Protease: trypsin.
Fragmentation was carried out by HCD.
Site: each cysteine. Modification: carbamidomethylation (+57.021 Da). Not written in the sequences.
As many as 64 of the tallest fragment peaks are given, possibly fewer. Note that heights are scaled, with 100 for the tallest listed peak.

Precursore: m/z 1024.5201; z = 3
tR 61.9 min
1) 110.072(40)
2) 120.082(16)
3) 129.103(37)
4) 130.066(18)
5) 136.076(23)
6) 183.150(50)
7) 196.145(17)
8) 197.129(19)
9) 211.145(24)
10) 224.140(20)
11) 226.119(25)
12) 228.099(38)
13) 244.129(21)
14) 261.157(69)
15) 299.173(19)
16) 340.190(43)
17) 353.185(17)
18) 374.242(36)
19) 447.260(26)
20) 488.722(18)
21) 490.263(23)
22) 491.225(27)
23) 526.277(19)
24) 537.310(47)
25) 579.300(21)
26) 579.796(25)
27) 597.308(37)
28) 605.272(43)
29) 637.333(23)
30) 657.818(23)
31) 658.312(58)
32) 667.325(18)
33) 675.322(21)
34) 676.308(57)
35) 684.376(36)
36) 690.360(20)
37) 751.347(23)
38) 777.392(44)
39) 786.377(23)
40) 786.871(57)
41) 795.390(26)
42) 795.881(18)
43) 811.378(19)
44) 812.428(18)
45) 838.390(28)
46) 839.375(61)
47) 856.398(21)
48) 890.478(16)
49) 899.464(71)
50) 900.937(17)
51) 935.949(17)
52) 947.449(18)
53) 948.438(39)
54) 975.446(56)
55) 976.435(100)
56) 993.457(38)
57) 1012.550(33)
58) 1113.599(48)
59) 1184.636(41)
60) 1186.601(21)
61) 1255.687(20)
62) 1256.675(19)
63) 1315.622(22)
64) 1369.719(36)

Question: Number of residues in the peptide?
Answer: Its length is 26 residues.

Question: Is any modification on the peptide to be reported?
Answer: None to report.

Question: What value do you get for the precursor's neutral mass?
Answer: Neutral mass: 3070.538 Da; formula: (m/z − 1.00728) × 3.

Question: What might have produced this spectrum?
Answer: QLEHNAYHPIEWAINAATLSQFYINK (prob. 0.99)

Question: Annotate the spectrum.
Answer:
- 976.435: b8-NH3
- 899.464: y7
- 261.157: y2
- 839.375: b7-NH3
- 658.312: b11-NH3²⁺
- 786.871: b13-NH3²⁺
- 676.308: b6-NH3
- 975.446: b8-H2O
- 183.150: internal PI-CO
- 1113.599: y9
- 537.310: y4
- 340.190: internal PIE
- 605.272: b5-NH3
- 1184.636: y10
- 110.072: imm(H)
- 993.457: b8
- 597.308: internal PIEWA
- 129.103: y1-H2O
- 684.376: y5
- 374.242: y3
- 1369.719: y12
- 1012.550: y8
- 838.390: b7-H2O
- 491.225: b4-NH3
- 211.145: internal PI
- 751.347: b12-NH3²⁺
- 657.818: b11-H2O²⁺
- 786.377: b13-H2O²⁺
- 136.076: imm(Y)
- 1315.622: b11-NH3
- 244.129: y2-NH3
- 675.322: b6-H2O
- 856.398: b7
- 224.140: b2-H2O
- 299.173: internal AIN
- 812.428: y6
- 488.722: b8-NH3²⁺
- 935.949: b16-NH3²⁺
- 353.185: b3-H2O
- 120.082: imm(F)

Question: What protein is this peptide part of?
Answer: KIF-binding protein (KIFBP, Q96EK5), residues 238 to 263.